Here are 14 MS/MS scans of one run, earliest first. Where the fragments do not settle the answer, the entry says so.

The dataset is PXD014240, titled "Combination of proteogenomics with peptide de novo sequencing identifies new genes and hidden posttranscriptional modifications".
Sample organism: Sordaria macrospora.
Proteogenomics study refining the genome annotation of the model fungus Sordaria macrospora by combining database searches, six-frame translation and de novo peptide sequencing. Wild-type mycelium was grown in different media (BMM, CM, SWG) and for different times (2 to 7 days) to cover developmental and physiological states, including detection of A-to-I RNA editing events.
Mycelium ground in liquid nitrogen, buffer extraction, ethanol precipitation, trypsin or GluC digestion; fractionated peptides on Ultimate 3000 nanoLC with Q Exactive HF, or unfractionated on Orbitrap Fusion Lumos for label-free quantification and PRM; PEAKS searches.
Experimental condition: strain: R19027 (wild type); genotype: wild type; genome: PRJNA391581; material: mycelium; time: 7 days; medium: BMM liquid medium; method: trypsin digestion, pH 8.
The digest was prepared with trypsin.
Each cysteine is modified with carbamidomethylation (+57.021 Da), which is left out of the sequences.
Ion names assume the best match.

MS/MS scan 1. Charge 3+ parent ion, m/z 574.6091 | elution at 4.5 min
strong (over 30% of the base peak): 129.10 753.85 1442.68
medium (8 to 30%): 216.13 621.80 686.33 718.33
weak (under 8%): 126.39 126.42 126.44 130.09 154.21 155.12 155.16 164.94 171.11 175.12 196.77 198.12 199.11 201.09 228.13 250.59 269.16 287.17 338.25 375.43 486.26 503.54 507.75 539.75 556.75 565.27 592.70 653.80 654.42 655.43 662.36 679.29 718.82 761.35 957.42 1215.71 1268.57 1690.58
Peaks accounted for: y1 at 175.12, b2-H2O at 198.12, b2-NH3 at 199.11, b2 at 216.13, b3-H2O at 269.16, b3 at 287.17, y4-CH4SO at 486.26, y8-CH4SO 2+ at 507.75, y8 2+ at 539.75, y10-CH4SO 2+ at 621.80, y10 2+ at 653.80, y11-CH4SO 2+ at 686.33, y11 2+ at 718.33, y12 2+ at 753.85, y12-CH4SO at 1442.68
Proposed peptides:
1. SKAEIDRENEEM(ox)VR (prob. 0.90)
Modified residues: oxidation on M12 | Bonds covered: 5 of 13 | From protein: Protein transport protein sec16 (SMACR_02664, A0A8S9A4I7)

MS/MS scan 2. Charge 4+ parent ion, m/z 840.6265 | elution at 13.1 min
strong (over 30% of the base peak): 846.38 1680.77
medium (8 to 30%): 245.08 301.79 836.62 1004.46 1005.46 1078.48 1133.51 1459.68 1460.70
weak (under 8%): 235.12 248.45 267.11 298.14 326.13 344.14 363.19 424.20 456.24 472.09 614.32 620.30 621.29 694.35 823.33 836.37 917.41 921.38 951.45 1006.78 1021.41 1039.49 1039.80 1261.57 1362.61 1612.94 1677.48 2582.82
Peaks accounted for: HP internal at 235.12, b2 at 245.08, APE internal at 298.14, b3-H2O at 326.13, b3 at 344.14, y3 at 363.19, PTKE internal at 456.24, y6 at 620.30, precursor-NH3 4+ at 836.37, y8 at 846.38, y9 at 917.41, b8-H2O at 921.38, y10 at 1004.46, y11 at 1133.51, y12 at 1261.57, y13 at 1362.61, y14 at 1459.68
Proposed peptides:
1. EDVEEHTVHETAQEEHPTKESAPEEGASEK (prob. 0.90)
Modified residues: none | Bonds covered: 11 of 29 | From protein: AMP-activated protein kinase glycogen-binding domain-containing protein (SMACR_07073, A0A8S8ZLW7)

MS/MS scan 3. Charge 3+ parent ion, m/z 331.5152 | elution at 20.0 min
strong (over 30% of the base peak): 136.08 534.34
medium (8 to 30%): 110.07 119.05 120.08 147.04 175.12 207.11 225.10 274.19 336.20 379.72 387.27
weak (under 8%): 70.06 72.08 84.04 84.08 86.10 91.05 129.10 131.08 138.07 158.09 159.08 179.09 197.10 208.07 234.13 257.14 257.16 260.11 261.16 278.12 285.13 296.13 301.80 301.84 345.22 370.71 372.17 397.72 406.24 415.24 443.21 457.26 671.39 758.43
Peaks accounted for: immonium V at 72.08, immonium L/I at 86.10, immonium H at 110.07, immonium F at 120.08, AS-CO internal at 131.08, immonium Y at 136.08, y1-NH3 at 158.09, AS internal at 159.08, y1 at 175.12, SH-CO internal at 197.10, a2 at 207.11, SH internal at 225.10, y2-NH3 at 257.16, FL internal at 261.16, y2 at 274.19, ASH-H2O internal at 278.12, HF internal at 285.13, ASH internal at 296.13, y5 2+ at 336.20, y6-H2O 2+ at 370.71, SHF internal at 372.17, y6 2+ at 379.72, y3 at 387.27, y7 2+ at 415.24, ASHF internal at 443.21, y4 at 534.34, y5 at 671.39, y6 at 758.43
Proposed peptides:
1. YASHFLVR (prob. 0.99)
Modified residues: none | Bonds covered: 7 of 7 | From protein: Clathrin/coatomer adaptor adaptin-like N-terminal domain-containing protein (SMACR_04690, A0A8S8ZTF2)

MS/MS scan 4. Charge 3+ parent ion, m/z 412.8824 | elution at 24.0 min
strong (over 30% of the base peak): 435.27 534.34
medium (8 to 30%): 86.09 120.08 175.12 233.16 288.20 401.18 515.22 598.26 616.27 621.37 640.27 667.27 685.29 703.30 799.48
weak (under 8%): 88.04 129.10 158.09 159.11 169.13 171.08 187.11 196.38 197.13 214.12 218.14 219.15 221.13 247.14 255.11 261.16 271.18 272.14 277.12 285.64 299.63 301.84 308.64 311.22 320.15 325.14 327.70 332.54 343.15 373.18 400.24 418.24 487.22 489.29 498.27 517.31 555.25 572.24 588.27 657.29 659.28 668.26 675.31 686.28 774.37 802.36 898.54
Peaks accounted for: immonium L/I at 86.09, a1 at 88.04, immonium F at 120.08, y1-NH3 at 158.09, SV-CO internal at 159.11, y1 at 175.12, SV internal at 187.11, y3 2+ at 218.14, VF-CO internal at 219.15, FI-CO internal at 233.16, VF internal at 247.14, b2-NH3 at 255.11, FI internal at 261.16, y2-NH3 at 271.18, b2 at 272.14, y2 at 288.20, b5-H2O 2+ at 299.63, b5 2+ at 308.64, b6-H2O 2+ at 343.15, a3 at 373.18, b3 at 401.18, y3-NH3 at 418.24, y3 at 435.27, a4 at 487.22, b4 at 515.22, y4-NH3 at 517.31, y4 at 534.34, a5 at 588.27, b5-H2O at 598.26, b5 at 616.27, y5 at 621.37, a6 at 675.31, b6-H2O at 685.29, b6-NH3 at 686.28, b6 at 703.30, a7 at 774.37, b7 at 802.36
Proposed peptides:
1. DRENTSVFIR (prob. 0.99)
Modified residues: none | Bonds covered: 8 of 9 | From protein: U4/U6 snRNA-associated-splicing factor PRP24 (SMACR_05857, A0A8S8ZFR6)

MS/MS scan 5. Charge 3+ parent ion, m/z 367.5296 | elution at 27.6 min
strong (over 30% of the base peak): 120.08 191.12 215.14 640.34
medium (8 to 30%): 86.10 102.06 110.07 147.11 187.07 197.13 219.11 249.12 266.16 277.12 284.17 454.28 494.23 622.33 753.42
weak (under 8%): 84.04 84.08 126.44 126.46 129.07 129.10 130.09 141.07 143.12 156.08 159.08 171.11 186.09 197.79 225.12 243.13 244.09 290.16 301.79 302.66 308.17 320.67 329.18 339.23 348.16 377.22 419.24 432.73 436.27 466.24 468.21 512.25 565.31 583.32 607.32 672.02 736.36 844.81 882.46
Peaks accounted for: immonium E-H2O at 84.04, immonium K-NH3 at 84.08, immonium L/I at 86.10, immonium E at 102.06, immonium H at 110.07, immonium F at 120.08, y1-H2O at 129.10, y1-NH3 at 130.09, IG-CO internal at 143.12, y1 at 147.11, GE-CO internal at 159.08, IG internal at 171.11, GE internal at 187.07, a2 at 191.12, EI-CO internal at 215.14, b2 at 219.11, EI-H2O internal at 225.12, EI internal at 243.13, GEG internal at 244.09, FE-CO internal at 249.12, y2-H2O at 266.16, FE internal at 277.12, y2 at 284.17, GIH internal at 308.17, y6 2+ at 320.67, b3 at 348.16, y7 2+ at 377.22, y8-H2O 2+ at 432.73, y4 at 454.28, y5-H2O at 565.31, y5 at 583.32, y6-H2O at 622.33, y6 at 640.34, y7 at 753.42
Proposed peptides:
1. AFEIGEGIHK (prob. 0.99)
Modified residues: none | Bonds covered: 7 of 9 | From protein: Serine-threonine kinase receptor-associated protein (SMACR_01566, A0A8S8ZWS6)

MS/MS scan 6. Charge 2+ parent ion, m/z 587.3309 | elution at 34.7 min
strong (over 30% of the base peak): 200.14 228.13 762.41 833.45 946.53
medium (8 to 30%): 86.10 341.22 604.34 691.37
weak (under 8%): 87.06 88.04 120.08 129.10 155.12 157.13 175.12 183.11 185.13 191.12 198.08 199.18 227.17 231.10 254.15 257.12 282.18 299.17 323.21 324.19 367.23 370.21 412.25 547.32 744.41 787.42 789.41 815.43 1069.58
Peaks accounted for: immonium L/I at 86.10, a1 at 87.06, IA-CO internal at 157.13, y1 at 175.12, IA internal at 185.13, LI-CO internal at 199.18, a2 at 200.14, LI internal at 227.17, b2 at 228.13, b3-H2O at 323.21, b3-NH3 at 324.19, b3 at 341.22, b4 at 412.25, y5 at 547.32, y6 at 604.34, y7 at 691.37, y8 at 762.41, y9 at 833.45, y10 at 946.53
Proposed peptides:
1. NLIAASGTTGLR (prob. 0.99)
Modified residues: none | Bonds covered: 7 of 11 | From protein: FAM86A protein (SMACR_06912, A0A8S8ZYG3)

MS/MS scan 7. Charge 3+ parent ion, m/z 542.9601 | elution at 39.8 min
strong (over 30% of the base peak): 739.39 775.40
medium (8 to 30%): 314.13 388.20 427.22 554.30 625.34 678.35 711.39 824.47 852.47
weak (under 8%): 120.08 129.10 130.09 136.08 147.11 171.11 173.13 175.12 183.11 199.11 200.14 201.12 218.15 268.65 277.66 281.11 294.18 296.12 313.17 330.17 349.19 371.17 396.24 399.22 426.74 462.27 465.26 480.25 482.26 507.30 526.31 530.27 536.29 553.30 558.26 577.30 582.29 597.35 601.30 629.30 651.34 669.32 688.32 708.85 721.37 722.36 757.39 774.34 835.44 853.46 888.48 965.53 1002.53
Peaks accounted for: y1-H2O at 129.10, y1-NH3 at 130.09, y1 at 147.11, PT-CO internal at 171.11, PT internal at 199.11, y2-H2O at 200.14, y2-NH3 at 201.12, y2 at 218.15, b6-H2O 2+ at 268.65, b6 2+ at 277.66, PTD-H2O internal at 296.12, b7 2+ at 313.17, PTD internal at 314.13, TDL internal at 330.17, y3 at 349.19, y7 2+ at 388.20, b4 at 396.24, b9 2+ at 426.74, LPTD internal at 427.22, y4 at 462.27, b5-H2O at 465.26, a6 at 526.31, b6-H2O at 536.29, b6 at 554.30, PTDLM internal at 558.26, y5 at 577.30, a7 at 597.35, b7 at 625.34, PTDLMA internal at 629.30, y6 at 678.35, a8 at 711.39, b8-H2O at 721.37, b8-NH3 at 722.36, b8 at 739.39, y7-H2O at 757.39, y7 at 775.40, a9 at 824.47, b9-NH3 at 835.44, b9 at 852.47, y8 at 888.48, y9 at 1002.53
Proposed peptides:
1. RPAASAANLPTDLMAK (prob. 0.99)
Modified residues: none | Bonds covered: 11 of 15 | From protein: mitogen-activated protein kinase kinase (SMACR_01279, A0A8S8ZUP6)

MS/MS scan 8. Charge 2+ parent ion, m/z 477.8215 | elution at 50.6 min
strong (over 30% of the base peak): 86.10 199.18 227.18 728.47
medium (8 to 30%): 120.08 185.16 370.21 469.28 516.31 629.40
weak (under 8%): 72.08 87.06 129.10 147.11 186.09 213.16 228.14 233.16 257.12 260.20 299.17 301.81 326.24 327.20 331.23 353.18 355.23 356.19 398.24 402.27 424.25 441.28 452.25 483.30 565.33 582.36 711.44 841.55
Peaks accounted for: immonium V at 72.08, immonium L/I at 86.10, immonium N at 87.06, y1-H2O at 129.10, y1 at 147.11, IV-CO internal at 185.16, NA internal at 186.09, a2 at 199.18, IV internal at 213.16, b2 at 227.18, LN internal at 228.14, NAA internal at 257.12, y2 at 260.20, LNA internal at 299.17, b3 at 326.24, VLN internal at 327.20, y3 at 331.23, LNAA internal at 370.21, VLNA internal at 398.24, y4 at 402.27, y5 at 516.31, y6 at 629.40, y7-NH3 at 711.44, y7 at 728.47, y8 at 841.55
Proposed peptides:
1. LIVLNAAIK (prob. 0.99)
Modified residues: none | Bonds covered: 8 of 8 | From protein: Uncharacterized protein (SMACR_07559, A0A8S8ZYA4)

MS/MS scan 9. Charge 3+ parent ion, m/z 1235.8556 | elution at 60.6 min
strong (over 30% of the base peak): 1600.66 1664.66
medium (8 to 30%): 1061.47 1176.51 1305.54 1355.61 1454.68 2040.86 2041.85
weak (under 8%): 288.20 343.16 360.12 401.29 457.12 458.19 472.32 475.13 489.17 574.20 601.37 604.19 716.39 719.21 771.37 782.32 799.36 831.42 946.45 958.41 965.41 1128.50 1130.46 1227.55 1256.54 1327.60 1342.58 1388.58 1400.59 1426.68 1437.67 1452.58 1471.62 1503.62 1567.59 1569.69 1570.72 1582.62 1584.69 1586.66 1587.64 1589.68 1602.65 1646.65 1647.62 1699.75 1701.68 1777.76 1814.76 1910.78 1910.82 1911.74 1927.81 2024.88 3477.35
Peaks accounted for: y2 at 288.20, b3 at 343.16, PDM(ox) internal at 360.12, y3 at 401.29, b4 at 458.19, y4 at 472.32, DEDD internal at 475.13, PDM(ox)E internal at 489.17, y5 at 601.37, PDM(ox)ED internal at 604.19, y6 at 716.39, b8-NH3 at 782.32, b8 at 799.36, y7 at 831.42, y8 at 946.45, y9 at 1061.47, y10 at 1176.51, b12 at 1256.54, y11 at 1305.54, b13 at 1355.61, y12-CH4SO at 1388.58, b14-NH3 at 1437.67, y12 at 1452.58, b14 at 1454.68, y26 2+ at 1503.62, y13 at 1567.59, y14-CH4SO at 1600.66, y14-H2O at 1646.65, y14-NH3 at 1647.62, y14 at 1664.66, y15 at 1777.76, b18-H2O at 1910.78, b19-NH3 at 2024.88
Proposed peptides:
1. NIDDAGNVGDREVVDEDDIPDM(ox)EDDDDDEAIIR (prob. 0.99)
Modified residues: oxidation on M22 | Bonds covered: 21 of 32 | From protein: Autophagy-related protein 3 (SMACR_05399, A0A8S8ZMV5)

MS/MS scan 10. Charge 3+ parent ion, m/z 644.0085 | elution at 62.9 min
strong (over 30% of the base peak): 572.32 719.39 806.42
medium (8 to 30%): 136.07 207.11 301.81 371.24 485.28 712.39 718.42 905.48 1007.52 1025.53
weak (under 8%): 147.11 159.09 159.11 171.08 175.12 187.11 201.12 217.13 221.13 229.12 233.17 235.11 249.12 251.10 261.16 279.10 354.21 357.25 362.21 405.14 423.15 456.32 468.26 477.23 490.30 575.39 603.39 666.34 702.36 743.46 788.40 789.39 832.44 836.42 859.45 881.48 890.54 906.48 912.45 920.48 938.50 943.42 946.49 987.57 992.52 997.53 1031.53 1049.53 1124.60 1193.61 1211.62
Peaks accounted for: SV-CO internal at 159.11, y1 at 175.12, SV internal at 187.11, ID-CO internal at 201.12, SF-CO internal at 207.11, TF-CO internal at 221.13, ID internal at 229.12, FI-CO internal at 233.17, SF internal at 235.11, TF internal at 249.12, DY-CO internal at 251.10, FI internal at 261.16, DY internal at 279.10, y3-NH3 at 354.21, ITF internal at 362.21, y3 at 371.24, DYGS internal at 423.15, y4-NH3 at 468.26, TFID internal at 477.23, y4 at 485.28, b4 at 490.30, y5 at 572.32, a5 at 575.39, b5 at 603.39, y6-NH3 at 702.36, b6 at 718.42, y6 at 719.39, y7-H2O at 788.40, y7-NH3 at 789.39, y7 at 806.42, b7 at 881.48, y8 at 905.48, b8-H2O at 920.48, b8 at 938.50, y9 at 992.52, a9 at 997.53, b9-H2O at 1007.52, b9 at 1025.53, y10-H2O at 1031.53, y10 at 1049.53, b10 at 1124.60, b11-H2O at 1193.61, b11 at 1211.62
Proposed peptides:
1. KITFIDYGSVSFSNPVR (prob. 0.99)
Modified residues: none | Bonds covered: 12 of 16

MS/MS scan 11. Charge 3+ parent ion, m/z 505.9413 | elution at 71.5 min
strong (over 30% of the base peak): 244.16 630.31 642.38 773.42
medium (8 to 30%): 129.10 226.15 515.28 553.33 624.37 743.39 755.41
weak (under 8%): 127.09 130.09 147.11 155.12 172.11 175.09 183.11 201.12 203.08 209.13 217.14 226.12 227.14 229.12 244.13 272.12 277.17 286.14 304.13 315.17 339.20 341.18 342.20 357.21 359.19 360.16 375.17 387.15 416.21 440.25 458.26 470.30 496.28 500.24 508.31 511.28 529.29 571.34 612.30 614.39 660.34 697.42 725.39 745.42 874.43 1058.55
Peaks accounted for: y1-H2O at 129.10, y1-NH3 at 130.09, y1 at 147.11, AM-CO internal at 175.09, DL-CO internal at 201.12, AM internal at 203.08, b2-H2O at 226.12, y2-H2O at 226.15, y2-NH3 at 227.14, DL internal at 229.12, b2 at 244.13, y2 at 244.16, DGV internal at 272.12, b5-H2O 2+ at 277.17, LDG internal at 286.14, TAM internal at 304.13, b3-H2O at 339.20, y3-H2O at 341.18, DLL internal at 342.20, b3 at 357.21, y3 at 359.19, MLD internal at 360.16, DGVD internal at 387.15, y4-H2O at 440.25, y4 at 458.26, b4 at 470.30, y5 at 515.28, b5-H2O at 553.33, b5 at 571.34, y6-H2O at 612.30, a6 at 614.39, b6-H2O at 624.37, y6 at 630.31, b6 at 642.38, y7-H2O at 725.39, y7 at 743.39, a7 at 745.42, b7-H2O at 755.41, b7 at 773.42, y8 at 874.43, b10 at 1058.55
Proposed peptides:
1. KDLLTAMLDGVDPK (prob. 0.99)
Modified residues: none | Bonds covered: 12 of 13 | From protein: Bifunctional cytochrome P450/NADPH--P450 reductase (SMACR_07143, A0A8S8ZDS1)

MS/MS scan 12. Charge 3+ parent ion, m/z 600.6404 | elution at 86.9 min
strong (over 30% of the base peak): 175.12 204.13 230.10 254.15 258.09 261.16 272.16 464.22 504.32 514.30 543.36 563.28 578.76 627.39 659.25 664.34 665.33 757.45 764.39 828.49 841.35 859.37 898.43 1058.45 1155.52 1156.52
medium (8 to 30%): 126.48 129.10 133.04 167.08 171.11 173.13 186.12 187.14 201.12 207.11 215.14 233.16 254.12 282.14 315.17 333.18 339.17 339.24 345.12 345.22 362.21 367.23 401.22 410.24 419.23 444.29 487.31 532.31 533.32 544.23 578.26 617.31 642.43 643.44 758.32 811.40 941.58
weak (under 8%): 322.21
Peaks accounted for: y1-H2O at 129.10, immonium C(cam) at 133.04, b2 at 171.11, y2-H2O at 186.12, y2 at 204.13, b3-H2O at 254.15, b3 at 272.16, y5 2+ at 282.14, y3-H2O at 315.17, y3 at 333.18, PCS internal at 345.12, TLF internal at 362.21, b4-H2O at 367.23, GTLF internal at 419.23, y4 at 464.22, a5 at 504.32, b5-H2O at 514.30, b5 at 532.31, y5 at 563.28, y10 2+ at 578.26, b6-H2O at 627.39, y6 at 664.34, y7 at 811.40, y8 at 898.43, y9 at 1058.45, y10 at 1155.52, y10 isotope at 1156.52
Proposed peptides:
1. IGTLFLPCSFTVMEGK (prob. 0.99)
Modified residues: only the fixed ones | Bonds covered: 12 of 15 | From protein: DNA damage-inducible protein 1 (SMACR_01698, A0A8S8ZYK0)

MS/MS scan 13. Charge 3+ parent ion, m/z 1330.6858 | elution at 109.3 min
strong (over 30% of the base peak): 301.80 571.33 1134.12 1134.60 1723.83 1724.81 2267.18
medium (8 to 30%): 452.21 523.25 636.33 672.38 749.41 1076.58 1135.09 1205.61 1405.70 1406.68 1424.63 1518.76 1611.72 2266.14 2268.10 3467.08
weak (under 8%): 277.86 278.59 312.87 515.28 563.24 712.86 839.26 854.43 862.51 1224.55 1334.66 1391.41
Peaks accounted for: PPEQ internal at 452.21, PPEQA internal at 523.25, y4 at 571.33, PPEQAL internal at 636.33, y5 at 672.38, y8 at 1076.58, y19 2+ at 1134.12, y9 at 1205.61, y10 at 1334.66, y11 at 1405.70, b14 at 1424.63, y12 at 1518.76, b16 at 1723.83, y19 at 2267.18
Proposed peptides:
1. SLPTTSHEETAGNVWIPPEQALILAEEYQITPWIR (prob. 0.60)

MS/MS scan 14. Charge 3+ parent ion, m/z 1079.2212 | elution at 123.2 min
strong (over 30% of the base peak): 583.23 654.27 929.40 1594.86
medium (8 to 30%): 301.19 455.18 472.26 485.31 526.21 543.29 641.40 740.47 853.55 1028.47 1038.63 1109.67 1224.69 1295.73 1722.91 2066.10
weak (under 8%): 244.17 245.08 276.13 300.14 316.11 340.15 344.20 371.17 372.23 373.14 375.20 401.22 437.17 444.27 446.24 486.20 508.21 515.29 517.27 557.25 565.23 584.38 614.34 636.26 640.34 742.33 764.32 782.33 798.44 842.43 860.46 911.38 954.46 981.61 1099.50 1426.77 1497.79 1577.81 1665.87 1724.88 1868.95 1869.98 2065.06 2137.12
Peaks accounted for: y2 at 244.17, ED internal at 245.08, QF internal at 276.13, PAM internal at 300.14, y3 at 301.19, EDA internal at 316.11, b3 at 340.15, PVF internal at 344.20, APAM internal at 371.17, y4 at 372.23, EDAG internal at 373.14, QFV internal at 375.20, PVFG internal at 401.22, b4-H2O at 437.17, AQFV internal at 446.24, b4 at 455.18, PVFGA internal at 472.26, y5 at 485.31, PAMAD internal at 486.20, b5-H2O at 508.21, b5 at 526.21, b6-H2O at 565.23, b6 at 583.23, y6 at 584.38, b7-H2O at 636.26, y7 at 641.40, b7 at 654.27, y8 at 740.47, b8-H2O at 764.32, b8 at 782.33, y9 at 853.55, b9-H2O at 911.38, b9 at 929.40, y10 at 981.61, b10 at 1028.47, y11 at 1038.63, b11 at 1099.50, y12 at 1109.67, y13 at 1224.69, y14 at 1295.73, y15 at 1426.77, y16 at 1497.79, y17-NH3 at 1577.81, y17 at 1594.86, y19 at 1722.91, y20 at 1869.98, y22 at 2066.10, y23 at 2137.12
Proposed peptides:
1. (pyro)-QVEDAGAQFVAAPVFGAPAMADAGQLVGVLAGPK (prob. 0.99)
Modified residues: cyclisation to pyroglutamate on the N-terminus | Bonds covered: 28 of 33 | From protein: Uncharacterized protein (SMACR_00871, A0A8S9A7H8)